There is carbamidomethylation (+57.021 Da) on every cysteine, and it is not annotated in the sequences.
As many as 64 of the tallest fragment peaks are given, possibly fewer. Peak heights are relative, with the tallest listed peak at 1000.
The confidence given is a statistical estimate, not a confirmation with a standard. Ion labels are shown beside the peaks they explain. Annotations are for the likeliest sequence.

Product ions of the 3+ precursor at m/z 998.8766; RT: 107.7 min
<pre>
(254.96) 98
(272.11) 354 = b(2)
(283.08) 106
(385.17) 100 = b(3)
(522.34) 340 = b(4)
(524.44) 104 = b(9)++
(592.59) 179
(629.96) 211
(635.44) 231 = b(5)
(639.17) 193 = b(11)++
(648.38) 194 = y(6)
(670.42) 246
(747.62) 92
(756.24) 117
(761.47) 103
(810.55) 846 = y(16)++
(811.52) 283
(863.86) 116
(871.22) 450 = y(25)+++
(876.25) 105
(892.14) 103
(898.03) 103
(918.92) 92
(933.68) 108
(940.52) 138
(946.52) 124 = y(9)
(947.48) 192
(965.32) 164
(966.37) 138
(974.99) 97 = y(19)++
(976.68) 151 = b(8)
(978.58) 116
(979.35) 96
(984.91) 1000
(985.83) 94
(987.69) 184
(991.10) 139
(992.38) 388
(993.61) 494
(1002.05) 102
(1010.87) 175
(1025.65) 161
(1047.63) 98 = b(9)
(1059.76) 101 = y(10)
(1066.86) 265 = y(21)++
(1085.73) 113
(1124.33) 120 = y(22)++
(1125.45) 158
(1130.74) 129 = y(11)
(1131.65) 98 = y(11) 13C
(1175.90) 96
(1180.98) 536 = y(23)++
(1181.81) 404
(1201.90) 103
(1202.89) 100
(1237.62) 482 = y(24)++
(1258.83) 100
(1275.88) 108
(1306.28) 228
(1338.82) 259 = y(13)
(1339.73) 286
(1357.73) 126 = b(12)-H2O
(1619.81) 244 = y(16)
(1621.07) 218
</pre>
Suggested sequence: [+43.0058]-NNIHIIDLAQTVPALHAALQAVSDTVAR
Probability correct: 0.70
Runners-up: other (0.30)

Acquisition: Sample from Methylorubrum extorquens PA1. Conditions of this sample: strain: PA1; material: bacterial cells. Proteins were subjected to digestion with trypsin. Run on Orbitrap Fusion, fragmented with HCD. Expect fragment mass errors of up to 0.5 m/z.